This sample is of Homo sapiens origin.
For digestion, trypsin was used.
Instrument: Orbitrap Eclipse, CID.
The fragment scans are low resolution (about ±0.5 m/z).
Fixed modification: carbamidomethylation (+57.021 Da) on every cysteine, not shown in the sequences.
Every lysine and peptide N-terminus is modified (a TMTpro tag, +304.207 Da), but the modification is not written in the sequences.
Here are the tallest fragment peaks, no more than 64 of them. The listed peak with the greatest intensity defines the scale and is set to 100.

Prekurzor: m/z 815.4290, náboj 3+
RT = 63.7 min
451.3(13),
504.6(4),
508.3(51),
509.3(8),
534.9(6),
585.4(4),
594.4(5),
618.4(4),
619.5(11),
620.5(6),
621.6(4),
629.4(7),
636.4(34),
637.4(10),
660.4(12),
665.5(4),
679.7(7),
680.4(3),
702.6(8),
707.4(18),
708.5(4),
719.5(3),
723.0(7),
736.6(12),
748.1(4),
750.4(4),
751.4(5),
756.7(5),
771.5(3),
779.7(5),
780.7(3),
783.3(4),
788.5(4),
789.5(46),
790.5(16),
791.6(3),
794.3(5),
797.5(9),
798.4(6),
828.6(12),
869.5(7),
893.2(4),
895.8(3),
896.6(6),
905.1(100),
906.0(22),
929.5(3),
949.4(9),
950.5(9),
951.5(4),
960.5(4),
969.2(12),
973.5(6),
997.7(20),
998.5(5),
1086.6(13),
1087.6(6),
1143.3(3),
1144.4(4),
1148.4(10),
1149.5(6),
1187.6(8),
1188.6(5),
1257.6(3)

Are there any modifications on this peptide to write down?
The answer is no.

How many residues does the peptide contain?
16 amino acid residues.

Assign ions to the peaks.
y1 451.3 | y2 508.3 | y2 isotope 509.3 | b8++ 594.4 | y3-H2O 618.4 | y8++ 629.4 | y3 636.4 | y3 isotope 637.4 | b3 660.4 | y4 707.4 | y4 isotope 708.5 | y10++ 736.6 | b4 789.5 | b4 isotope 790.5 | y12++ 828.6 | y13++ 893.2 | b13++ 905.1 | y6 950.5 | y6 isotope 951.5 | b14++ 969.2 | b6 973.5 | b15++ 997.7 | b7 1086.6 | b7 isotope 1087.6 | b8 1187.6 | b8 isotope 1188.6 | y8 1257.6

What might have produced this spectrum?
1. NLQEPSLTCFDQAQGK	very high

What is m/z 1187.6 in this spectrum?
At m/z 1187.6: b8, corresponding to the first 8 residues (NLQEPSLT), charge 1+.

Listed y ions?
y1, y2, y3, y4, y6, y8, y10, y12 and y13.